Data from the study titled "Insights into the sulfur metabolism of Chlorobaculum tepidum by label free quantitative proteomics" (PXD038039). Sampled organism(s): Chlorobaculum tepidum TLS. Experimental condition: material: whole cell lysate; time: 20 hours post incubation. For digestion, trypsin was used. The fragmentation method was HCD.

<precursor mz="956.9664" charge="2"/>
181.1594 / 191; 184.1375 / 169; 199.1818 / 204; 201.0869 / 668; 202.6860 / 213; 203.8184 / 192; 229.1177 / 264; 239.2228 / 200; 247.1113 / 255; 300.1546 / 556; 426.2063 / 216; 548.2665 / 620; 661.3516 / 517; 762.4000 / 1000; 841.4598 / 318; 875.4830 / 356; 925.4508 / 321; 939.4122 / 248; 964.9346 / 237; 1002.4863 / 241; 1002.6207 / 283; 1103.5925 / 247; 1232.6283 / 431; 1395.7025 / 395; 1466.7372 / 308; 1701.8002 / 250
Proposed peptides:
#1 AEVM(ox)AYEDLITLGSEQK | 99%
PTMs: oxidation on M4
Intensity explained: 63%
Residues whose order the peaks leave open: A1-E2, D8-L9, G13-K17
Ions assigned: y5 548.2665 | y6 661.3516 | y7 762.4000 | y8 875.4830 | y10 1103.5925 | y11 1232.6283 | y12 1395.7025 | y13 1466.7372 | b2 201.0869 | b3 300.1546 | EV internal 229.1177 | VM(ox) internal 247.1113